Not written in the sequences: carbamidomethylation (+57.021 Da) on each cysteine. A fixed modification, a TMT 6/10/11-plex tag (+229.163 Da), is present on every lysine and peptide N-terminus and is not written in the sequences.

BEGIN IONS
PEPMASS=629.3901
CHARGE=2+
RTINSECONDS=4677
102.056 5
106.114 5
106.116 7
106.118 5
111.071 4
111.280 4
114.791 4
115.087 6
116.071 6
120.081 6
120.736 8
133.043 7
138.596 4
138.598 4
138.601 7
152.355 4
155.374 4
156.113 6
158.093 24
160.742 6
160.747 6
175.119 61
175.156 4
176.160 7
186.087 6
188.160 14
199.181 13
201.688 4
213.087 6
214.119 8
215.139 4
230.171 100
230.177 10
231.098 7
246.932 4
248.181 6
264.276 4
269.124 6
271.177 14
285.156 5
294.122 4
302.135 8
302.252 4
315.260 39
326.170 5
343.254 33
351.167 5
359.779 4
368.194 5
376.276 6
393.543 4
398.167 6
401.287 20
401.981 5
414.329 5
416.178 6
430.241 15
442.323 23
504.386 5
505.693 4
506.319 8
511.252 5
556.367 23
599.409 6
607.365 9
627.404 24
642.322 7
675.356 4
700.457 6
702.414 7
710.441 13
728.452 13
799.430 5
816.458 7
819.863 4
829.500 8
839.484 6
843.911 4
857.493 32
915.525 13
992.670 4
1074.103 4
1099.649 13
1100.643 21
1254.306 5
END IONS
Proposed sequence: LVNATELIR [0.99]
Mods: only the fixed ones; Chemical formula: C53[13C]4H101N14[15N]O16; Calculated monoisotopic mass: 1256.7655 Da; Precursor mass error: +0.1 ppm; Explained intensity: 61%; Cleavages seen: 7 of 8; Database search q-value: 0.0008; Organism: Drosophila melanogaster; Precursor neutral mass: 1256.766 Da
Peak annotations:
102.06: imm E
158.09: y1-NH3
175.12: y1
186.09: internal NA
213.09: internal TE-H2O
214.12: internal VN
230.17: whole tag
231.10: internal TE
271.18: y2-NH3
285.16: internal VNA
302.14: internal ATE
315.26: a1
343.25: b1
401.29: y3
414.33: a2
416.18: internal NATE
442.32: b2
556.37: b3
599.41: a4
627.40: b4
700.46: a5
702.41: y6
710.44: b5-H2O
728.45: b5
799.43: y7-NH3
816.46: y7
829.50: a6
839.48: b6-H2O
857.49: b6
915.53: y8

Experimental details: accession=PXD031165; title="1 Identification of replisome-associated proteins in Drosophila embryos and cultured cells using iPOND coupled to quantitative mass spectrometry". Taxonomy: Drosophila melanogaster. Experimental condition: material: whole embryos; time: 3-5 h after egg laying (post-MZT); extract: iPOND streptavidin pull-down of EdU-labelled nascent chromatin; multiplexed conditions: EdU pulse and thymidine chase replicates. Digestion was done with trypsin. The peptide ions were fragmented by HCD.